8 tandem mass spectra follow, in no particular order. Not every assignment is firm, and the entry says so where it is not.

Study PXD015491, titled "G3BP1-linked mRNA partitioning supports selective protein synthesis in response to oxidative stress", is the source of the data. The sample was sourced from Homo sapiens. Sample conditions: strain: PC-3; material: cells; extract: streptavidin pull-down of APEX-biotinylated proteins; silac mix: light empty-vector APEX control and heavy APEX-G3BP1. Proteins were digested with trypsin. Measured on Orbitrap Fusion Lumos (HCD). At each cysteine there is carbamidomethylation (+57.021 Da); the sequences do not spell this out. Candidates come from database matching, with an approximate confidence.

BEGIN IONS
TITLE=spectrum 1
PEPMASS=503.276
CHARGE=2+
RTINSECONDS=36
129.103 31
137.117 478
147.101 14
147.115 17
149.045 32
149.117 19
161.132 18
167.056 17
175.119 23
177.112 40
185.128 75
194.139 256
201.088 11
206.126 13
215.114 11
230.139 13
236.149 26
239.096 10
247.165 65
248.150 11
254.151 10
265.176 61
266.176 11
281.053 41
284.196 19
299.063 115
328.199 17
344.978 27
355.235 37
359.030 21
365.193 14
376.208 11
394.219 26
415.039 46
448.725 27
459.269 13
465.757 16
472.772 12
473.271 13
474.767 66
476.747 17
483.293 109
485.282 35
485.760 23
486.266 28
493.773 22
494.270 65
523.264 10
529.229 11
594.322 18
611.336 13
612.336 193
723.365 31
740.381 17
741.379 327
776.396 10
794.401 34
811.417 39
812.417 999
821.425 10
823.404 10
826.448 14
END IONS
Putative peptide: GK(+8)AEEQAVR(+10)
Chance of being right: 99%
Bonds covered: 8 of 8; Protein: Plectin (PLEC, Q15149); Protein positions: 1814-1822
Assigned peaks: y7 812.417, y6 741.379, b2 194.139, y5 612.336, y4 483.293, y1 185.128, y8^2 474.767, b3-18 247.165, p-18^2 494.270, b3 265.176, b2-17 177.112, y3 355.235, y7-18 794.401, y6-18 723.365, b4 394.219, y2 284.196, y5-18 594.322, y8-18^2 465.757, b4-18 376.208, internal AE 201.088, b3-17 248.150, b5 523.264, b8 821.425

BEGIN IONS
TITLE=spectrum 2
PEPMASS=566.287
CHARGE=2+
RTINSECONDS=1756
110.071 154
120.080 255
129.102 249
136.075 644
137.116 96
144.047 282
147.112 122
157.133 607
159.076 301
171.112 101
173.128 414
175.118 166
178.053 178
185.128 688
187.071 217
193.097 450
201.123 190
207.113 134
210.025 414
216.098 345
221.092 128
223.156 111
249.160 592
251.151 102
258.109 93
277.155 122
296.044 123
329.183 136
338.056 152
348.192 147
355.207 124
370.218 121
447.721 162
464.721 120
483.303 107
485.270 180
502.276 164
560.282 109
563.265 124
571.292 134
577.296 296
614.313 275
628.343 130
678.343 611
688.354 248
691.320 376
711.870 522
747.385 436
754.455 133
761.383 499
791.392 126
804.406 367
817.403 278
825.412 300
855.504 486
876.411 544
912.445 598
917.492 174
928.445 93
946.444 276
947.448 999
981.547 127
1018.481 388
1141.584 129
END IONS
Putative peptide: LAADFENSVR(+10)
Chance of being right: 99%
Bonds covered: 7 of 9; Protein: Antiviral innate immune response effector IFIT1 (IFIT1, P09914); Protein positions: 466-475
Assigned peaks: b9 947.448, b2 185.128, a2 157.133, y7 876.411, y6 761.383, y9 1018.481, y5 614.313, F immonium 120.080, y4 485.270, internal AAD 258.109

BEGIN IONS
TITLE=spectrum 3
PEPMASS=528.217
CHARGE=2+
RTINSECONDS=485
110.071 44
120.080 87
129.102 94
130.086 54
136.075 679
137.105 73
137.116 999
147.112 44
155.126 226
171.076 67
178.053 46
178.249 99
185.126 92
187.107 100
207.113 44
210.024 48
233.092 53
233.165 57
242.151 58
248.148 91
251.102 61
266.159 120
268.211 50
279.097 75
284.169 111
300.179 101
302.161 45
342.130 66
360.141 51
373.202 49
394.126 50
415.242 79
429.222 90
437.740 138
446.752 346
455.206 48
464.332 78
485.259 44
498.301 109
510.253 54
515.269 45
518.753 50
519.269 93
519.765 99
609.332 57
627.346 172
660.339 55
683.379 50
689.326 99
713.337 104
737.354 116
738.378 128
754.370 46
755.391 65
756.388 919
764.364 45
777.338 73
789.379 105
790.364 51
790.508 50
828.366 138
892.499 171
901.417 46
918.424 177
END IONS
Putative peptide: YDDMASAM(ox)K(+8)
Chance of being right: 55%
Alternatives: YDDM(ox)ASAMK(+8) (10%)
Assigned peaks (first sequence): y1-18 137.116, Y immonium 136.075, y1 155.126, y8-64 828.366, y7-64 713.337, b2 279.097, y7 777.338, a2 251.102, b3 394.126, y3 373.202, y2 302.161

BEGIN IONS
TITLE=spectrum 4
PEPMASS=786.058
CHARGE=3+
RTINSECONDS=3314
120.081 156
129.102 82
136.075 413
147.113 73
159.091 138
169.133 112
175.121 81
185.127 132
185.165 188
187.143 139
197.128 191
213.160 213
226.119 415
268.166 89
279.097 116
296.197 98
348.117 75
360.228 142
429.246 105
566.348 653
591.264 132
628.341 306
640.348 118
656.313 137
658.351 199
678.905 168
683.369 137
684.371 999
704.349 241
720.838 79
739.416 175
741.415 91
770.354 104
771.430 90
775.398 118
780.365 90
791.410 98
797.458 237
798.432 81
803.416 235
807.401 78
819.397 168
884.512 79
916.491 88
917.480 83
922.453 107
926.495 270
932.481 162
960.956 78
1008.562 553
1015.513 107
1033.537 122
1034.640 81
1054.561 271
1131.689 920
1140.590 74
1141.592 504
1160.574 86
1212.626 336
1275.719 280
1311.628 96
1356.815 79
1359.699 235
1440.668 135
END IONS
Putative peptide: IPIHNEDITYDELVLMM(ox)QR(+10)
Chance of being right: 50%
Alternatives: IPIHNEDITYDELVLM(ox)MQR(+10) (50%)
Protein: Protein TFG (TFG, Q92734); Protein positions: 24-42
Assigned peaks (first sequence): Y immonium 136.075, y5 704.349, y6 803.416, y6-64 739.416, b7 819.397, b8 932.481, b11^2 656.313, b12 1440.668, y1 185.127, y4 591.264, b9 1033.537, y5-64 640.348, b9-18 1015.513, a7 791.410, b11 1311.628, y7 916.491, y9 1160.574, b12^2 720.838

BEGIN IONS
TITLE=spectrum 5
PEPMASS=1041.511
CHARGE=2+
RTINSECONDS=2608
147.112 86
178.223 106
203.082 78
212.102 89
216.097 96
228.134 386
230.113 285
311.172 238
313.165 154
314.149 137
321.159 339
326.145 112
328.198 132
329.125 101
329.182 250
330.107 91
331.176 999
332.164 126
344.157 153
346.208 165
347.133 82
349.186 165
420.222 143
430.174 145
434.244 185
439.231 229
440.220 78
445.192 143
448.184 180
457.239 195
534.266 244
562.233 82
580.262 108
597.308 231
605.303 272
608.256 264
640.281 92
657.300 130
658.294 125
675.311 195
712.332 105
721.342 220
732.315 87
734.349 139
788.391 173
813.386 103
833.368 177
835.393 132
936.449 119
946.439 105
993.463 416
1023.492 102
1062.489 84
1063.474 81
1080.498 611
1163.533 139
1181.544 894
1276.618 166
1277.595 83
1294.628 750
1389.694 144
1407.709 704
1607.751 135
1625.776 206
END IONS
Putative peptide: NIQTDNNK(+8)SIGCFGSR(+10)SR(+10)
Chance of being right: 70%
Assigned peaks: b2 228.134, b11^2 597.308, b4-18 439.231, y14 1625.776, b4 457.239, a3 328.198, y8 946.439, y14^2 813.386, b9 1023.492

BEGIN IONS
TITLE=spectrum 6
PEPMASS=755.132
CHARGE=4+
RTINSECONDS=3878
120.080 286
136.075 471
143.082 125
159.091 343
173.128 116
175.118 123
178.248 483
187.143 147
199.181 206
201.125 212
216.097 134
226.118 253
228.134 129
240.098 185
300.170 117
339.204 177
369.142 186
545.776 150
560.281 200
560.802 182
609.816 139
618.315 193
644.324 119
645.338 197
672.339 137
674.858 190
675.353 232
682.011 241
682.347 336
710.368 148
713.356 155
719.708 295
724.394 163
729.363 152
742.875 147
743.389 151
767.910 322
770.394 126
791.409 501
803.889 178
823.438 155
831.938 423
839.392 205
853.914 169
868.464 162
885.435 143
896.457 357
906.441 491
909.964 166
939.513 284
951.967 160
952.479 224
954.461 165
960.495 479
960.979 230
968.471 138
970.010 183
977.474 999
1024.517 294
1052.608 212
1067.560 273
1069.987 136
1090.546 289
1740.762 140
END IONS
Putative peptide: EQELQQTLQQEQSVLDQLR(+10)GEAEAAR(+10)
Chance of being right: 90%
Bonds covered: 9 of 25; Protein: Plectin (PLEC, Q15149); Protein positions: 2199-2224
Assigned peaks: y17^2 960.495, y15^2 831.938, y16^2 896.457, y14^2 767.910, y18^2 1024.517, b8-18 952.479, b7-18 839.392, y11^2 618.315, y12^2 674.858, b3-18 369.142, b2-18 240.098, y10^2 560.802, y13^2 724.394, y17-17^2 951.967

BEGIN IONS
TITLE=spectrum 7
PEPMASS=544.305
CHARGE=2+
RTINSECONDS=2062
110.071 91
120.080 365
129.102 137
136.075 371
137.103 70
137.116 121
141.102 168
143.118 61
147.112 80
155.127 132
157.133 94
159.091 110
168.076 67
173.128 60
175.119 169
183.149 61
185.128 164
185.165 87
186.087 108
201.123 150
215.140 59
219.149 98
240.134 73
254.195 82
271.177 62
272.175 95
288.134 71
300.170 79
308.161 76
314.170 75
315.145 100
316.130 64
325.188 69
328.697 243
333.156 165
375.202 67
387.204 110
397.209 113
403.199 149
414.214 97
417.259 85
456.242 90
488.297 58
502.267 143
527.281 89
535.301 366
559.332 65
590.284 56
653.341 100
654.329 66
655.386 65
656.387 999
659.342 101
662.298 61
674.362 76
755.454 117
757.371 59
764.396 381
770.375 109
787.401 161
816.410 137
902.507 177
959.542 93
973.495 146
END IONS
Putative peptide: QGFVPAAYVK(+8)
Chance of being right: 99%
Bonds covered: 9 of 9; Protein: Spectrin alpha chain, non-erythrocytic 1 (SPTAN1, Q13813); Protein positions: 1013-1022
Assigned peaks: y6 656.387, Y immonium 136.075, p-18^2 535.301, F immonium 120.080, y6^2 328.697, b3 333.156, internal PAAY 403.199, internal PAAYV 502.267, b8-18 816.410, y1 155.127, y1-18 137.116, y7 755.454, b2 186.087, b7-18 653.341, b3-18 315.145, b4-18 414.214, y9 959.542, y3 417.259, y2 254.195, internal PAA 240.134, b2-18 168.076, b7-17 654.329, y5 559.332, b3-17 316.130, y4 488.297

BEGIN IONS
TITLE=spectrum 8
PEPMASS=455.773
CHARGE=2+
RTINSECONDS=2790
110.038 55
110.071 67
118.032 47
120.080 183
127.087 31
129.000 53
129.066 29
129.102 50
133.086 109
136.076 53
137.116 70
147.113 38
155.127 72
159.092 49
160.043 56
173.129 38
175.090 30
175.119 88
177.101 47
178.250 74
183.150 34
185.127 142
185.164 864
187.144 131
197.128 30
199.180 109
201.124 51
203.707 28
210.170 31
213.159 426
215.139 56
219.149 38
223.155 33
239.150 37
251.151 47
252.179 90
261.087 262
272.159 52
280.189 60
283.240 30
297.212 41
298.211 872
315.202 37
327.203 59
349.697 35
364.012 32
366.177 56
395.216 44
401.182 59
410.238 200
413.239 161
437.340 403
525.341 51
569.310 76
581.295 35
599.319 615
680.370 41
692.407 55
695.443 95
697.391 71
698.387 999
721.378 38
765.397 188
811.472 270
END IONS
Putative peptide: VLVWDLR(+10)
Chance of being right: 99%
Bonds covered: 6 of 6; Protein: Mitotic checkpoint protein BUB3 (BUB3, O43684); Protein positions: 159-165
Assigned peaks: y5 698.387, y2 298.211, a2 185.164, y4 599.319, b2 213.159, y6 811.472, y3 413.239, y1 185.127, internal VWD 401.182, W immonium 159.092, y5-18 680.370, y5^2 349.697